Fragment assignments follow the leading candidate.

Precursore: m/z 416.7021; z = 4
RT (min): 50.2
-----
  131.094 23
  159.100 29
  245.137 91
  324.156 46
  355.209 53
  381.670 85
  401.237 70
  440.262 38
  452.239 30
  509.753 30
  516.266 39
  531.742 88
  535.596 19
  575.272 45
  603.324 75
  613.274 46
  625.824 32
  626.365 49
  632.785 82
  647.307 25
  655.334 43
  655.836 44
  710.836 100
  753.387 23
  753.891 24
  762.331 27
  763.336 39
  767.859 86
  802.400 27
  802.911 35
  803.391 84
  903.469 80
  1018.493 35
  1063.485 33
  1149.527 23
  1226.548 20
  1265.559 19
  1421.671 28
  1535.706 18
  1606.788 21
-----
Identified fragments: 131.09 [z1], 245.14 [z2], 324.16 [z5(2+)], 381.67 [z6(2+)], 401.24 [z3], 440.26 [c4], 452.24 [c9(2+)], 509.75 [c10(2+)], 516.27 [z4], 531.74 [z10(2+)], 575.27 [c11(2+)], 603.32 [c5], 613.27 [z11(2+)], 632.79 [c12(2+)], 647.31 [z5], 710.84 [c13(2+)], 762.33 [z6], 763.34 [z6+H], 767.86 [c14(2+)], 903.47 [c9], 1018.49 [c10], 1063.49 [z10+H], 1149.53 [c11], 1226.55 [z11+H]
First choice: TALHYAAASDMDRNK (confident)
Chemical formula: C69H110N22O24S
Mass error: +0.5 ppm
Explained intensity: 70%
Backbone bonds with an ion: 8 of 14
Species: Mus musculus
Order not shown by the fragments: T1-H4, A6-S9

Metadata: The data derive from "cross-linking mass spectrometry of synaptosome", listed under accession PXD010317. The sample was taken from Mus musculus. Experimental condition: run type: fraction series; strain: C57BL/6; material: hippocampus; extract: synaptosome fraction; treatment: DSSO cross-linking; fraction: SCX fraction 19. The protease here was trypsin. Which instrument and fragmentation? LTQ Orbitrap Elite and ETD.